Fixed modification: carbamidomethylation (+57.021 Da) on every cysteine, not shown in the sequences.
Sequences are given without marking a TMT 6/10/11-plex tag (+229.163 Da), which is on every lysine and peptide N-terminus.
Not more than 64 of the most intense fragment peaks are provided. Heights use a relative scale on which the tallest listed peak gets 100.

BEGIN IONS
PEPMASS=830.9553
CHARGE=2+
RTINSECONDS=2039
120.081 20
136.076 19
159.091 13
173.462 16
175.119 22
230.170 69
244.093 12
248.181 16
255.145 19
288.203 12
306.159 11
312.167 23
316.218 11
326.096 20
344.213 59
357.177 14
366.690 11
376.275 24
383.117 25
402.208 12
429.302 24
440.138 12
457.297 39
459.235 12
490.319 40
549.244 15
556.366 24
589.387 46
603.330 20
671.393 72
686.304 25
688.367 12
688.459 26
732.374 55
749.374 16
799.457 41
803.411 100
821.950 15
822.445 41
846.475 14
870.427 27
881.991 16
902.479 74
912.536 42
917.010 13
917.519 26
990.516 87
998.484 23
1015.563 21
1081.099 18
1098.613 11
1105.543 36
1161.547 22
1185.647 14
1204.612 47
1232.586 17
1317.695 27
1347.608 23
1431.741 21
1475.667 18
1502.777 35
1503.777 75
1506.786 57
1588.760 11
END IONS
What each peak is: [(120.081, "Imm-F"), (159.091, "Imm-W"), (175.119, "y1"), (230.170, "cleaved tag"), (255.145, "y2-NH3"), (312.167, "y3-NH3"), (316.218, "a1"), (344.213, "b1"), (357.177, "int DQI"), (429.302, "a2"), (457.297, "b2"), (459.235, "y4-NH3"), (556.366, "b3"), (671.393, "b4"), (749.374, "y6"), (799.457, "b5"), (821.950, "precursor-H2O²⁺"), (822.445, "precursor-NH3²⁺"), (912.536, "b6"), (990.516, "y8"), (1098.613, "b7"), (1105.543, "y9"), (1185.647, "b8"), (1204.612, "y10"), (1317.695, "y11")]
Leading candidate: NIVDQIWSFGPR
Posterior probability: 0.99
Modified residues: only the fixed ones | Theoretical neutral mass: 1659.8936 Da | Precursor error: +1.5 ppm | Intensity explained: 43% | Bonds covered: 9 of 11 | Taxon: Homo sapiens | Measured neutral mass: 1659.896 Da

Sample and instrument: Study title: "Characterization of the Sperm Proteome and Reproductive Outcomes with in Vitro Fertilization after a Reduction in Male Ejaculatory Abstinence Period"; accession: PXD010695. The specimen is from Homo sapiens. Sample details: material: sperm from semen; clinical group: normal. The proteins were cleaved with trypsin. Acquired on Orbitrap Fusion with HCD.